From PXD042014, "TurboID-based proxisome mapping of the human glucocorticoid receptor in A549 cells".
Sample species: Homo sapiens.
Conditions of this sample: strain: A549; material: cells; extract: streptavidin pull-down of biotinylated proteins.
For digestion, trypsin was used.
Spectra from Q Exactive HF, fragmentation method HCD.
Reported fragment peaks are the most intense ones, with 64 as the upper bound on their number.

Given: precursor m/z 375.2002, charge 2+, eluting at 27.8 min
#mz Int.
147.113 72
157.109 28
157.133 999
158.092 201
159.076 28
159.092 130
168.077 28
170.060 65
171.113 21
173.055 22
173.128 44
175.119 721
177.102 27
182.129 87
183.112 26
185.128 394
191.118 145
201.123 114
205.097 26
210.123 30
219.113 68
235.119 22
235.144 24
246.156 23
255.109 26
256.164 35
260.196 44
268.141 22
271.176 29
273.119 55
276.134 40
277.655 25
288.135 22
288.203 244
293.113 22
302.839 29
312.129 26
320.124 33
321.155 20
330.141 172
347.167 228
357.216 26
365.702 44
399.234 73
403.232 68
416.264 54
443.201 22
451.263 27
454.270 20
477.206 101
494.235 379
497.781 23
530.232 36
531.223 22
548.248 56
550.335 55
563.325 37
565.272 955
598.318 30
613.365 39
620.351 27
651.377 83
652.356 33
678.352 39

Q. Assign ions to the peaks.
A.
y1 +R: 175.12
y3 +GD: 347.17
y4 +F: 494.24
y5 +A: 565.27
y6 +L: 678.35
b2 +AL: 185.13
b3 +A: 256.16
b4 +F: 403.23
y1-H2O: 157.11
y1-NH3: 158.09
y2-NH3: 273.12
y3-NH3: 330.14
y4-NH3: 477.21
y5-NH3: 548.25
a2: 157.13
internal GD: 173.06
internal FG-CO: 177.10
internal AF-CO: 191.12
internal FG: 205.10
internal AF: 219.11
internal AFG: 276.13
internal FGD: 320.12

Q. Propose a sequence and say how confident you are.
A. ALAFGDR [very strong]

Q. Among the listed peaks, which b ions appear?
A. b2, b3 and b4.

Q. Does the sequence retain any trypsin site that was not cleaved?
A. No missed sites.